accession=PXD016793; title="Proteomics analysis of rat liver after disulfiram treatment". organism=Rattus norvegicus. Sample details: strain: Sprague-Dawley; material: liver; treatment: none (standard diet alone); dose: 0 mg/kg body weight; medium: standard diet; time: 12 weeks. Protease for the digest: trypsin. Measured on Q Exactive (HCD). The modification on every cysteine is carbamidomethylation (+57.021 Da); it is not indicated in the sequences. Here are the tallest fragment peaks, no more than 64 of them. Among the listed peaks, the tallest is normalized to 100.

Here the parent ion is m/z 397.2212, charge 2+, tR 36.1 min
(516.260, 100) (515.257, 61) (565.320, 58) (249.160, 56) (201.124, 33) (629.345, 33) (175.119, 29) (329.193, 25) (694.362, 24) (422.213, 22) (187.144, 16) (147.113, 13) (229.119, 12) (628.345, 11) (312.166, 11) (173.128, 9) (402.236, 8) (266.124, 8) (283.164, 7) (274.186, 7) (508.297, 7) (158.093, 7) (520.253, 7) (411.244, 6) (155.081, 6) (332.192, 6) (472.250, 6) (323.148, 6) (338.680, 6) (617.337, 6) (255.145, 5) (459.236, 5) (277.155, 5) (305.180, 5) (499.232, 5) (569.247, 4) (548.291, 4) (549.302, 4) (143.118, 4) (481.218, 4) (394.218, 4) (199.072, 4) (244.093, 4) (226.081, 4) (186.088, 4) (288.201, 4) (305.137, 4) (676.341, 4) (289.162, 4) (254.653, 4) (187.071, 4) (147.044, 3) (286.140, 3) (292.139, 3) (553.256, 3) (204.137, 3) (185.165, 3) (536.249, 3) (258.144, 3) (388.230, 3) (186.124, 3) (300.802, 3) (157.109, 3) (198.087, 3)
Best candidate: VEGPHVR
Assignment confidence: confident, 99%
Other possibilities: none
Modified residues: none | Molecular formula: C34H56N12O10 | Monoisotopic mass: 792.4242 Da | Error: +4.5 ppm | Explained intensity: 31% | Cleavages seen: 6 of 6 | Source protein: Malonyl-CoA decarboxylase, mitochondrial (Mlycd, Q920F5) | Organism: Rattus norvegicus | Neutral mass: 792.428 Da | Cleavage: one end was not made by the enzyme
Peaks accounted for:
y5 565.320
a2 201.124
y1 175.119
y6 694.362
b2 229.119
y5^2 283.164
y2 274.186
y4 508.297
y1-NH3 158.093
b5 520.253
y3 411.244
y6-H2O^2 338.680
y5-NH3 548.291
y3-NH3 394.218
y4^2 254.653
b3 286.140
int GPH 292.139
a3 258.144
y1-H2O 157.109